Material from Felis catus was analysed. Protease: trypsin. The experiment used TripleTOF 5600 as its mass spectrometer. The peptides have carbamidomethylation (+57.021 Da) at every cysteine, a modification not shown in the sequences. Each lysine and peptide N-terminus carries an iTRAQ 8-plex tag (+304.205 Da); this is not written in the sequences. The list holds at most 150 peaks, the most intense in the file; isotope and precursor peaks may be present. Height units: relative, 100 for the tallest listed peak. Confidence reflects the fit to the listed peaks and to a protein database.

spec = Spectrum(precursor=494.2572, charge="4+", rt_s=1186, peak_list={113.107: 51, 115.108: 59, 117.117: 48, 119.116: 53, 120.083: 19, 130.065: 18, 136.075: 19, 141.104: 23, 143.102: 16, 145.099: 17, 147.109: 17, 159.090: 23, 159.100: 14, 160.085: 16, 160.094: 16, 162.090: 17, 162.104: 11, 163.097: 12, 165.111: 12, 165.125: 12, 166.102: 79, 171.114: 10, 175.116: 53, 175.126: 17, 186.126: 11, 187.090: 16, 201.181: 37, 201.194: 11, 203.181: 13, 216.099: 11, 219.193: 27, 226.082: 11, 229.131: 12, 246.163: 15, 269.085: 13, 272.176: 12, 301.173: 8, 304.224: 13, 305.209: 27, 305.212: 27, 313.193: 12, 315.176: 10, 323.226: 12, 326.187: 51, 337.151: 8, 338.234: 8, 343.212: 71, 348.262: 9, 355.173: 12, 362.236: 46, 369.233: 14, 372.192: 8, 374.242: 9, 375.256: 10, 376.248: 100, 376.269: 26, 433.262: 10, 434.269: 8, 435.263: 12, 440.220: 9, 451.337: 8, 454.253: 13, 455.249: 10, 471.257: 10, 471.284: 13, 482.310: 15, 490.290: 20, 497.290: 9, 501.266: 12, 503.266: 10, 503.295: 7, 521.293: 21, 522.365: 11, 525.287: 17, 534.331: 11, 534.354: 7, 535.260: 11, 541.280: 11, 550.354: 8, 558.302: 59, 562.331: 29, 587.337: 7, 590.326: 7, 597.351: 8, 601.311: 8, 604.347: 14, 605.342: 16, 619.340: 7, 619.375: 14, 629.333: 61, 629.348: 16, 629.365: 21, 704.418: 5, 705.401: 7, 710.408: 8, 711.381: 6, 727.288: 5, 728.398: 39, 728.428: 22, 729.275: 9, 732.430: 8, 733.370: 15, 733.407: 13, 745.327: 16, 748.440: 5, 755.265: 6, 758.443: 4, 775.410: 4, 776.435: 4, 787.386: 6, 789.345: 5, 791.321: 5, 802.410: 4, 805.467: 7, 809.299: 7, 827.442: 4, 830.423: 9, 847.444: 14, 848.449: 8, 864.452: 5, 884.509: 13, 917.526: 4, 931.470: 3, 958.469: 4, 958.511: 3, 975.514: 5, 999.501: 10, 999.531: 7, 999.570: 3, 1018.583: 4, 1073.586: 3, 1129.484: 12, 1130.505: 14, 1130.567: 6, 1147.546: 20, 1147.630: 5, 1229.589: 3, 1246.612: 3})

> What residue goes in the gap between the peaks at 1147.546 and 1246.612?
The gap equals 99.066 and corresponds to valine (V), which has a residue mass of 99.068.

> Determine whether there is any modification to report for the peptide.
None to report.

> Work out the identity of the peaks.
reporter ion 113.11
reporter ion 115.11
reporter ion 117.12
reporter ion 119.12
immonium W 159.09
y1 175.12
y2-NH3 229.13
tag ion 305.21
y6^2 315.18
y3-NH3 326.19
y3 343.21
a1 348.26
b1 376.25
a2 534.33
y5-NH3 541.28
y5 558.30
b2 562.33
b3 619.34
y6 629.33
a4 705.40
y7-H2O 710.41
y7-NH3 711.38
y7 728.40
b4 733.41
b5-NH3 830.42
b5 847.44
b5 M+1 848.45
y9 884.51
b6-NH3 958.47
b6 975.51
y10 999.53
b8-NH3 1130.51
b8 1147.55
b9-NH3 1229.59
b9 1246.61

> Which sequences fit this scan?
1. AWGNNQDGVVASQPAR: confident

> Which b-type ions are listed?
b1, b2, b3, b4, b5, b6, b8 and b9.

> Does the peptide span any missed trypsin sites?
It has none.